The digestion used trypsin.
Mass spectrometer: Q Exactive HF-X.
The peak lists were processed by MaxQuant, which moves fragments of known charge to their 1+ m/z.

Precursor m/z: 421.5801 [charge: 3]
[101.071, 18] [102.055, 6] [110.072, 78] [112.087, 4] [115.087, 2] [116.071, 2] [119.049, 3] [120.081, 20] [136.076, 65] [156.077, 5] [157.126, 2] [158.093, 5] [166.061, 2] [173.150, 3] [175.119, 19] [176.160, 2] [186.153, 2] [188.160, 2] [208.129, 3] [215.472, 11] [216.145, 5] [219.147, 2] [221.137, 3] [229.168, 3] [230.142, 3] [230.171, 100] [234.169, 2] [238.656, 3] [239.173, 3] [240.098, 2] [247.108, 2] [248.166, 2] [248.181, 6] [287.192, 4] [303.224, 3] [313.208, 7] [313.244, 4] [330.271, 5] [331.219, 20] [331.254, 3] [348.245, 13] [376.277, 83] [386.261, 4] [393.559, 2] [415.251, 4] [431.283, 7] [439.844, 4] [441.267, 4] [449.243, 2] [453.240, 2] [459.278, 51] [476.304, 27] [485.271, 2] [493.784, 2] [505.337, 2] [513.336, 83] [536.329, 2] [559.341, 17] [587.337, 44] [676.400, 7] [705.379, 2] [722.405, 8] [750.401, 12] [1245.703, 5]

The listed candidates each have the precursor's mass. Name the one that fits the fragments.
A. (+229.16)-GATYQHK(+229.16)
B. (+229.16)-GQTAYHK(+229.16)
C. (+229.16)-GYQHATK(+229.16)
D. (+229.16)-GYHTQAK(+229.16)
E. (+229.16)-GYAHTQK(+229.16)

Answer: B ((+229.16)-GQTAYHK(+229.16)).

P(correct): 95%
Explained peaks: 101.07: imm. Q; 110.07: imm. H; 136.08: imm. Y; 230.17: cleaved tag; 287.19: b1; 376.28: y1; 415.25: b2; 513.34: y2; 559.34: a4; 587.34: b4; 676.40: y3; 722.41: a5; 750.40: b5